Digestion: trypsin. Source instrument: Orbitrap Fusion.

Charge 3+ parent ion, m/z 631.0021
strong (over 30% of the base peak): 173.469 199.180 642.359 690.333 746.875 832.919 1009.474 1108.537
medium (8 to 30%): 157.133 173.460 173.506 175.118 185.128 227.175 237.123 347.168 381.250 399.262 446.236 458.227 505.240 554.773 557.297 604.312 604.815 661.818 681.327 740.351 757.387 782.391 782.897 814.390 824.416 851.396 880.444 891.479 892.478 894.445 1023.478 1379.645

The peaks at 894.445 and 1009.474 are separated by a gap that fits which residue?
The difference is 115.029, which corresponds to asparagine (N) with deamidation, residue mass 115.027.

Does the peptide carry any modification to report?
Yes, this peptide has deamidation on N10.

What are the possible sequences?
LITAIGDVVN[Deamidated]HDPVVGDR, 99%

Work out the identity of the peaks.
a2 = 199.180; y6 = 642.359; y16²⁺ = 832.919; y9 = 1009.474; y13²⁺ = 690.333; y14²⁺ = 746.875; y10 = 1108.537; b2 = 227.175; y7 = 757.387; y8 = 894.445; y15²⁺ iso1 = 782.897; y15²⁺ = 782.391; b4-H2O = 381.250; y10²⁺ = 554.773; y13-H2O²⁺ = 681.327; y4 = 446.236; y12²⁺ = 661.818; y11²⁺ iso1 = 604.815; internal AI-CO = 157.133; y3 = 347.168; y13 = 1379.645; y9²⁺ = 505.240; y1 = 175.118; y11²⁺ = 604.312; internal AI = 185.128; b4 = 399.262

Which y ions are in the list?
y1, y3, y4, y6, y7, y8, y9, y10, y11, y12, y13, y14, y15 and y16.

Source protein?
Glycogen phosphorylase, muscle form (PYGM, P00489, Oryctolagus cuniculus), residues 623 to 640 (other genes whose proteins hold it: 11).

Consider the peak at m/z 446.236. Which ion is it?
m/z 446.236 corresponds to y4, i.e. the last 4 residues (VGDR), charge 1+.

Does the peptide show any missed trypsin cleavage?
None were missed.